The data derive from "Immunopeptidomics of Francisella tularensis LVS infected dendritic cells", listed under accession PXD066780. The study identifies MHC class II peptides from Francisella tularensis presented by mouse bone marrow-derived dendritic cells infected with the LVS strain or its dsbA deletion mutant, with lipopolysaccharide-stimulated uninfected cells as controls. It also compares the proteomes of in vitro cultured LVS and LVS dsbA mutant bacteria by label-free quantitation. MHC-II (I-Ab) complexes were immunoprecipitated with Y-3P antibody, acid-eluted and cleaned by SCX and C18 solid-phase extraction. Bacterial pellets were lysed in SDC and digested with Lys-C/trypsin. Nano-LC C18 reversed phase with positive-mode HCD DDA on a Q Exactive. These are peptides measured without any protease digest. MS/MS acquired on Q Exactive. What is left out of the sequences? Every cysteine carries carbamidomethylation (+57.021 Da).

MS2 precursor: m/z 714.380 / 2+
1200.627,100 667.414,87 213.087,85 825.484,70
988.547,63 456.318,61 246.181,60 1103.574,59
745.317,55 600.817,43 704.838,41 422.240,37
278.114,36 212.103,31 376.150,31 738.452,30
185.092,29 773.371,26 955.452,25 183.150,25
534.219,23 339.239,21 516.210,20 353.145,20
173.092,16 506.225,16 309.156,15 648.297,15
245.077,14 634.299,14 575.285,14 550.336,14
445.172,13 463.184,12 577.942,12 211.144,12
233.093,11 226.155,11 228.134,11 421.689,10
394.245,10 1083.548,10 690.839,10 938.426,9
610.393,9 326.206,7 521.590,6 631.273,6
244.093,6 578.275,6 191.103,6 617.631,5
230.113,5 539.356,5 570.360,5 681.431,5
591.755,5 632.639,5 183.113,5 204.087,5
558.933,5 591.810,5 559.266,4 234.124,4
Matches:
* GGLPDYSAPNPIKV	0.99
Modifications: none; Formula: C65H102N16O20; Intensity explained: 65%; Cleavages seen: 9 of 13; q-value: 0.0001; Protein's organism: Mus musculus; Order not fixed by the main ion series: G1-L3, P11-I12, K13-V14
Matched peaks:
1200.627,100(y11) 667.414,87(y6) 213.087,85(internal PD) 825.484,70(y8)
988.547,63(y9) 456.318,61(y4) 246.181,60(y2) 1103.574,59(y10)
745.317,55(?) 600.817,43(y11^2+) 704.838,41(?) 422.240,37(internal PNPI)
278.114,36(?) 212.103,31(internal PN) 376.150,31(internal PDY) 738.452,30(y7)
185.092,29(internal PD-CO) 773.371,26(?) 955.452,25(?) 183.150,25(internal LP-CO)
534.219,23(internal PDYSA) 339.239,21(internal PIK) 516.210,20(?) 353.145,20(?)
173.092,16(?) 506.225,16(?) 309.156,15(internal PNP) 648.297,15(?)
245.077,14(?) 634.299,14(?) 575.285,14(?) 550.336,14(internal PNPIK)
445.172,13(?) 463.184,12(internal PDYS) 577.942,12(?) 211.144,12(internal LP)
233.093,11(?) 226.155,11(?) 228.134,11(b3) 421.689,10(?)
394.245,10(?) 1083.548,10(?) 690.839,10(?) 938.426,9(?)
610.393,9(?) 326.206,7(?) 521.590,6(?) 631.273,6(internal PDYSAP)
244.093,6(?) 578.275,6(?) 191.103,6(?) 617.631,5(?)
230.113,5(?) 539.356,5(?) 570.360,5(y5) 681.431,5(?)
591.755,5(?) 632.639,5(?) 183.113,5(?) 204.087,5(?)
558.933,5(?) 591.810,5(y11-H2O^2+) 559.266,4(?) 234.124,4(?)